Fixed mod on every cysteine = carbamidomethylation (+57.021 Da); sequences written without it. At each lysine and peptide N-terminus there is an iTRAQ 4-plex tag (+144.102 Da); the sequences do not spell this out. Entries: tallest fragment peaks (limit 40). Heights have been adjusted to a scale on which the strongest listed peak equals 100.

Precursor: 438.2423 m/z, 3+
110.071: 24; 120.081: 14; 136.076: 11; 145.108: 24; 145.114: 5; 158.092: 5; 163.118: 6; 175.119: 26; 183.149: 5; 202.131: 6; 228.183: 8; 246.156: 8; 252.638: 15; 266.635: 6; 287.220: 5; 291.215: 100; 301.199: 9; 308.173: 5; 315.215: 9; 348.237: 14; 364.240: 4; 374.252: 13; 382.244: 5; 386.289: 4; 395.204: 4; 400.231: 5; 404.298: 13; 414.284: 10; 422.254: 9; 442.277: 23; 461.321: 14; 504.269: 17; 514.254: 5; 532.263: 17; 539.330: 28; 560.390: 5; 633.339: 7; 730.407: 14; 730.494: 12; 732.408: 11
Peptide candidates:
1. YSHIEPPLGR | 0.99
Elemental formula: C57[13C]3H93N16[15N]O16
Calculated monoisotopic mass: 1311.7057 Da
Error: -0.5 ppm
Matched intensity: 37%
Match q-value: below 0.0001
Organism: Mus musculus
Order taken from the database: I4-E5, P7-G9
Annotation:
110.071: 24 (immonium H); 120.081: 14 (?); 136.076: 11 (immonium Y); 145.108: 24 (intact tag); 145.114: 5 (?); 158.092: 5 (y(1)-NH3); 163.118: 6 (?); 175.119: 26 (y(1)); 183.149: 5 (?); 202.131: 6 (?); 228.183: 8 (?); 246.156: 8 (?); 252.638: 15 (?); 266.635: 6 (b(3)++); 287.220: 5 (?); 291.215: 100 (?); 301.199: 9 (?); 308.173: 5 (b(1)); 315.215: 9 (?); 348.237: 14 (?); 364.240: 4 (?); 374.252: 13 (?); 382.244: 5 (?); 386.289: 4 (?); 395.204: 4 (b(2)); 400.231: 5 (?); 404.298: 13 (?); 414.284: 10 (?); 422.254: 9 (?); 442.277: 23 (y(4)); 461.321: 14 (?); 504.269: 17 (a(3)); 514.254: 5 (b(3)-H2O); 532.263: 17 (b(3)); 539.330: 28 (y(5)); 560.390: 5 (?); 633.339: 7 (?); 730.407: 14 (?); 730.494: 12 (?); 732.408: 11 (?)

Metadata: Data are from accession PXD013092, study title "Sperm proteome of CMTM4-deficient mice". Sample organism: Mus musculus. Experimental condition: material: sperm; itraq mix: Cmtm4 knockout and wild type. The proteins had been digested by trypsin. The spectra were recorded on Q Exactive.